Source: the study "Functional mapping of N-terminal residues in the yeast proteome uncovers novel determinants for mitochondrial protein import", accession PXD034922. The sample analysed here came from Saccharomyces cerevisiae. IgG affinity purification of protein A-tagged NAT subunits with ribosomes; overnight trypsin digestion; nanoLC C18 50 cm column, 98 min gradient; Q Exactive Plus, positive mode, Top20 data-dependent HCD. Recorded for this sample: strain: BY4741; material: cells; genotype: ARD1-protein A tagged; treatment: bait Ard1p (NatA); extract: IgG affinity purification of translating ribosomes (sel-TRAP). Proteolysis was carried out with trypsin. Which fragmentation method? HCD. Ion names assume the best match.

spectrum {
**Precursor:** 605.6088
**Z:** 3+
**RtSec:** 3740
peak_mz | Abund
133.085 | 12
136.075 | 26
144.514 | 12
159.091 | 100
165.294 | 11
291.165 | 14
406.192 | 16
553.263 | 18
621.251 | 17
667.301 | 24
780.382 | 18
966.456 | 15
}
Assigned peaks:
- 291.17: y(3)
- 406.19: y(4)
- 553.26: y(5)
- 667.30: y(6)
- 780.38: y(7)
- 966.46: y(8)
- 621.25: b(5)
- 136.08: immonium Y
- 159.09: immonium W
Peptide candidates:
- QAYEEPMWLNFN(+0.98)GSK 0.99
Mass error: +3.5 ppm | Protein match: Tricalbin-3 (TCB3, Q03640) | Residues: 1096-1110 | Organism: Saccharomyces cerevisiae | Observed mass: 1813.805 Da | Order not fixed by the main ion series: Q1-E5, P6-M7, G13-K15